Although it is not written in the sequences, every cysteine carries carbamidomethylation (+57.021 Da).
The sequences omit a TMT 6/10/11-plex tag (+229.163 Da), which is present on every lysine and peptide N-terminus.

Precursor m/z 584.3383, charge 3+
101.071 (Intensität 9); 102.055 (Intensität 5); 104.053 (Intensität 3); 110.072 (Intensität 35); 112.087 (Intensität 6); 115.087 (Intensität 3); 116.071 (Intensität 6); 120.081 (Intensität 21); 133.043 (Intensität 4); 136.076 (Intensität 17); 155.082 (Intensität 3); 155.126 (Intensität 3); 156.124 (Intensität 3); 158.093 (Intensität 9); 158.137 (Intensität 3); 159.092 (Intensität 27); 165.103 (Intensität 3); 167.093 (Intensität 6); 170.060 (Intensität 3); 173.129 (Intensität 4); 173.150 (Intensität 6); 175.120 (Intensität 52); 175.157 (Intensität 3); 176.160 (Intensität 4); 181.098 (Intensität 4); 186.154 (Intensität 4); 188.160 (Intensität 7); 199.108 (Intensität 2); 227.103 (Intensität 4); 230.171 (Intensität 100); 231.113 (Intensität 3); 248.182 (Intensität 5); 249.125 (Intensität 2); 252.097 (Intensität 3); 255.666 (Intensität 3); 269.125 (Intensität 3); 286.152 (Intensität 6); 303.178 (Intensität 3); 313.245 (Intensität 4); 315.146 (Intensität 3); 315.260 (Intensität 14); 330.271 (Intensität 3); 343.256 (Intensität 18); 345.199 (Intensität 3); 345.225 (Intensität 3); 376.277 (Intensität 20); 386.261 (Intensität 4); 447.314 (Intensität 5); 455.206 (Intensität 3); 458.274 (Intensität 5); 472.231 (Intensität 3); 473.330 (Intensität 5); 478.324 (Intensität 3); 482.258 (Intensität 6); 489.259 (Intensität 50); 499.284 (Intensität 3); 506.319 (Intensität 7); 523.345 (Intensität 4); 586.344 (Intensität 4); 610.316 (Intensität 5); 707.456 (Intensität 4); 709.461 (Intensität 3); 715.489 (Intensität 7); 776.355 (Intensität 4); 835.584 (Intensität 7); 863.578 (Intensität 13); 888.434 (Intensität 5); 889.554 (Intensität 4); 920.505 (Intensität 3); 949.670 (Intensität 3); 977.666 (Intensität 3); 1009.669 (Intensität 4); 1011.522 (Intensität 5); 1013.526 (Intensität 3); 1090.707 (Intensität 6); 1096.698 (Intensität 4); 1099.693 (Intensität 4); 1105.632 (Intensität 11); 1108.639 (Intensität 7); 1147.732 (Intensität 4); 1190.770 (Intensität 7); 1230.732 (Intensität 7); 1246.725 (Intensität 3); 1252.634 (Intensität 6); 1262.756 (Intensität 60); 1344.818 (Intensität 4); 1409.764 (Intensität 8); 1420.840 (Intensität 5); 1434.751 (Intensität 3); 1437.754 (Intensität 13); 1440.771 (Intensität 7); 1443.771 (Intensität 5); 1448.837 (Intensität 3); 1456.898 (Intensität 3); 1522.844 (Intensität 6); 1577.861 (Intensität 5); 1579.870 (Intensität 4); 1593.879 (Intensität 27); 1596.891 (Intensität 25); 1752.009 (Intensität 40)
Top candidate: LYKINGDWQR
Confidence: 0.99
Formula: C75[13C]8H129N19[15N]2O20
Mass error: -0.1 ppm
Bonds covered: 8 of 9
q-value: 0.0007
From protein: Leucine-rich PPR motif-containing protein, mitochondrial (LRPPRC, P42704)
Protein positions: 964-973
Residues whose order the peaks leave open: I4-N5
Assignments: immonium Q 101.071; immonium R-NH3 112.087; immonium Y 136.076; y1-NH3 158.093; immonium W 159.092; y1 175.120; tag ion 230.171; y2-NH3 286.152; y2 303.178; a1 315.260; b1 343.256; y3-NH3 472.231; a2 478.324; y3 489.259; b2 506.319; a3 835.584; b3 863.578; y7 888.434; b5 1090.707; b6 1147.732; b7 1262.756; a8 1420.840; b8 1448.837

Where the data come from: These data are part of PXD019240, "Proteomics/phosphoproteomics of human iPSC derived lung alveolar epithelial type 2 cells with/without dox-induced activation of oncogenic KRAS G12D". Source species: Homo sapiens. Sample details: strain: iPSC line with NKX2-1 GFP and SFTPC tdTomato reporters; material: iPSC-derived alveolar epithelial type 2 cells; genotype: doxycycline-inducible KRAS G12D in AAVS1; extract: whole proteome; tmt mix: doxycycline vs vehicle. Proteins were proteolysed with trypsin. For these measurements the instrument was Q Exactive HF-X. Processing: isotope clusters collapsed and converted to charge 1; other peaks left as measured.